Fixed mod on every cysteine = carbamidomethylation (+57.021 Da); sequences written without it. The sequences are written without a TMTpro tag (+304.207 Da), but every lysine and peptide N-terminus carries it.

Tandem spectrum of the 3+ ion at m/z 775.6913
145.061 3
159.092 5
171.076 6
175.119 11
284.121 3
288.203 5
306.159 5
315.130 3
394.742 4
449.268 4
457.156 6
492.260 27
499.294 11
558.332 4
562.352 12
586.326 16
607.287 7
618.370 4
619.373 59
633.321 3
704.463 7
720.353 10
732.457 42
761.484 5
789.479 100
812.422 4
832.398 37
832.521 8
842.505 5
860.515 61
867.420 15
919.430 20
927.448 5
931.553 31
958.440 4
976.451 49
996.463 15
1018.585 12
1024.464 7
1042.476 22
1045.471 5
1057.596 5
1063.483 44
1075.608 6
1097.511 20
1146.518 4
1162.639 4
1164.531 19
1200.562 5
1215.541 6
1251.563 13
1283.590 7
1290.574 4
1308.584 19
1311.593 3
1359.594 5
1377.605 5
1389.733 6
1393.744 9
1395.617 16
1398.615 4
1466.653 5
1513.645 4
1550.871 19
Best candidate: GHSPEDDWTEFSSEEIR
Match probability: 99%
PTMs: only the fixed ones
Molecular formula: C94[13C]7H146N24[15N]2O37
Mass error: +0.1 ppm
Cleavages seen: 12 of 16
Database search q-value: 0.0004
Taxon: Rattus norvegicus
Explained peaks: {"imm W": 159.092, "y1": 175.119, "y2": 288.203, "b2": 499.294, "a3": 558.332, "b3": 586.326, "y5": 633.321, "y6": 720.353, "b5": 812.422, "y7": 867.420, "b6": 927.448, "y8": 996.463, "b7-H2O": 1024.464, "b7": 1042.476, "y9": 1097.511, "y10": 1283.590, "b9-H2O": 1311.593, "y11": 1398.615, "y12": 1513.645}
Looks chimeric with: SGLGLGAASGSTSGSGPADSVMR/3 at m/z 776.06, with y2 306.159, b2 449.268, y4 492.260, b3 562.352, y5 607.287, b4 619.373, b5 732.457, b6 789.479, y8 832.398, b7 860.515, y9 919.430, b8 931.553, y10 976.451, b9 1018.585, y11 1063.483, b10 1075.608, b11 1162.639, y12 1164.531, y13 1251.563, y14 1308.584, y15 1395.617, y16 1466.653

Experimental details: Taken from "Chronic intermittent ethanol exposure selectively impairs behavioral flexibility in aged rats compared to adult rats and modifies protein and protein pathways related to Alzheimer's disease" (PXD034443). The sample material stems from Rattus norvegicus. Sample details: material: hippocampus; time: aged (70 weeks old at start); tmt mix: ethanol gavage and water gavage rats; fraction: 2. Protease for the digest: trypsin. Acquired on Q Exactive HF.